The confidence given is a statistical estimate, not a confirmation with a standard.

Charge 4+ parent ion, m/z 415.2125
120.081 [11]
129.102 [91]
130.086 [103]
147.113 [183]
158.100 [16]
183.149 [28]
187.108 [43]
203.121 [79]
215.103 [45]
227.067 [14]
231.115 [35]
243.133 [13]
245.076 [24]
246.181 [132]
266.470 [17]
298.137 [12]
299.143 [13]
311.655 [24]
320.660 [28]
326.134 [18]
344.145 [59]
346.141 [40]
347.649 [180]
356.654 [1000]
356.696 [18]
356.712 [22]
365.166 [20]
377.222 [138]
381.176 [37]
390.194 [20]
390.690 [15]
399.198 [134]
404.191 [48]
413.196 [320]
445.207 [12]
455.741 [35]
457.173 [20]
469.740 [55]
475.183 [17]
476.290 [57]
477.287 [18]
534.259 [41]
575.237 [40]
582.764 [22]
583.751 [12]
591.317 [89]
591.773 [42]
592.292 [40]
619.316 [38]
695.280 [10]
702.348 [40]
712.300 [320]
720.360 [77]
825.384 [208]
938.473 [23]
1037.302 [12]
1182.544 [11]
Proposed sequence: HTRDSDIIEDVMVK
Certainty: 99%
Modified residues: none
Calculated mass: 1656.8141 Da
Precursor mass error: +4.1 ppm
Matched intensity: 85%
Bonds covered: 9 of 13
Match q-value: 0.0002
Source protein: Endonuclease domain-containing 1 protein (ENDOD1, O94919)
Measured neutral mass: 1656.821 Da
Assignments:
120.081 [11] n/a
129.102 [91] y1-H2O+
130.086 [103] y1-NH3+
147.113 [183] y1+
158.100 [16] n/a
183.149 [28] n/a
187.108 [43] internal DV-CO
203.121 [79] internal VM-CO
215.103 [45] internal DV
227.067 [14] internal ED-H2O
231.115 [35] internal VM
243.133 [13] internal IE
245.076 [24] internal ED
246.181 [132] y2+
266.470 [17] n/a
298.137 [12] n/a
299.143 [13] b5++
311.655 [24] n/a
320.660 [28] n/a
326.134 [18] internal EDV-H2O
344.145 [59] internal EDV
346.141 [40] internal DVM
347.649 [180] b6-H2O++
356.654 [1000] b6++
356.696 [18] n/a
356.712 [22] n/a
365.166 [20] n/a
377.222 [138] y3+
381.176 [37] n/a
390.194 [20] n/a
390.690 [15] n/a
399.198 [134] n/a
404.191 [48] b7-H2O++
413.196 [320] b7++
445.207 [12] n/a
455.741 [35] n/a
457.173 [20] n/a
469.740 [55] b8++
475.183 [17] internal EDVM
476.290 [57] y4+
477.287 [18] n/a
534.259 [41] b9++
575.237 [40] n/a
582.764 [22] b10-H2O++
583.751 [12] n/a
591.317 [89] y5+
591.773 [42] b10++
592.292 [40] n/a
619.316 [38] n/a
695.280 [10] b6-NH3+
702.348 [40] y6-H2O+
712.300 [320] b6+
720.360 [77] y6+
825.384 [208] b7+
938.473 [23] b8+
1037.302 [12] n/a
1182.544 [11] b10+

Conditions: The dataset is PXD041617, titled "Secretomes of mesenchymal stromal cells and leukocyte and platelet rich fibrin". Sample from Homo sapiens. The proteins had been digested by trypsin. Instrument: LTQ Orbitrap Elite; fragmentation: HCD.